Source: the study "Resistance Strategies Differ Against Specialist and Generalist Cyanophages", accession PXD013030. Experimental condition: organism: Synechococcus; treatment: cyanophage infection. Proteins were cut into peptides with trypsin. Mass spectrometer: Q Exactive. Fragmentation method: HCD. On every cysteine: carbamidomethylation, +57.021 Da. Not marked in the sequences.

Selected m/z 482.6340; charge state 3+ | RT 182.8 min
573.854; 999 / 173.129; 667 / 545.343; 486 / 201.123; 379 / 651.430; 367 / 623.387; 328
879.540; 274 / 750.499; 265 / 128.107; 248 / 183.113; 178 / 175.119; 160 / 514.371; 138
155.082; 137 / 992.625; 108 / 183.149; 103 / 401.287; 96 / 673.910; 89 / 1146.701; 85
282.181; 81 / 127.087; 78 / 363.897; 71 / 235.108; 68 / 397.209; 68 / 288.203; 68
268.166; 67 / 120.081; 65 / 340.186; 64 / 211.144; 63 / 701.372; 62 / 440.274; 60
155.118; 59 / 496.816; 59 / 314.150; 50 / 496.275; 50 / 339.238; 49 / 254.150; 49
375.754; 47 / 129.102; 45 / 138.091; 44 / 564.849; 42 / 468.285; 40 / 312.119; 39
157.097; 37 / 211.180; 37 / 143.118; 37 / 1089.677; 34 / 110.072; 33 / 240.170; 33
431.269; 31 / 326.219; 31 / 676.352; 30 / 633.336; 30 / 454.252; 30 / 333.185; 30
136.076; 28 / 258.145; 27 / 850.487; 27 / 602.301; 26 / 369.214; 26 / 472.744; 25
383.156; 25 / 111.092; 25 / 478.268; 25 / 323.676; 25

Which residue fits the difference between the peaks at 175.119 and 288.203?
Observed difference: 113.084. Matching residue: leucine or isoleucine (L/I). Residue mass: 113.084.

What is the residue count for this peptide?
A total of 13 residues.

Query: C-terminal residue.
Arginine, symbol R.

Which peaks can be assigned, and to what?
y1	175.12
y2	288.20
y3	401.29
y4	514.37
y5	651.43
y5²⁺	326.22
y6	750.50
y6²⁺	375.75
y7	879.54
y7²⁺	440.27
y8	992.63
y8²⁺	496.82
y9	1089.68
y9²⁺	545.34
y10	1146.70
y10²⁺	573.85
y11²⁺	623.39
y12²⁺	673.91
b2	201.12
y7-H2O²⁺	431.27
y10-H2O²⁺	564.85
b2-H2O	183.11
b3-H2O	282.18
a2	173.13
GP-CO internal	127.09
VG-CO internal	129.10
GP internal	155.08
VG internal	157.10
PL-CO internal	183.15
PL internal	211.14
VGP internal	254.15
TVG internal	258.15
GPL internal	268.17
PLE internal	340.19
GPLE internal	397.21
imm(H)	110.07

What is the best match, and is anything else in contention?
VTVGPLEVHLLLR [high, 99%]

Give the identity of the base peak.
At m/z 573.854 the ion is y10²⁺, which denotes the last 10 residues (GPLEVHLLLR), charge 2+.

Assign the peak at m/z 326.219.
The m/z 326.219 peak is y5²⁺, meaning the last 5 residues (HLLLR), charge 2+.

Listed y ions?
y1, y2, y3, y4, y5, y6, y7, y8, y9, y10, y11 and y12.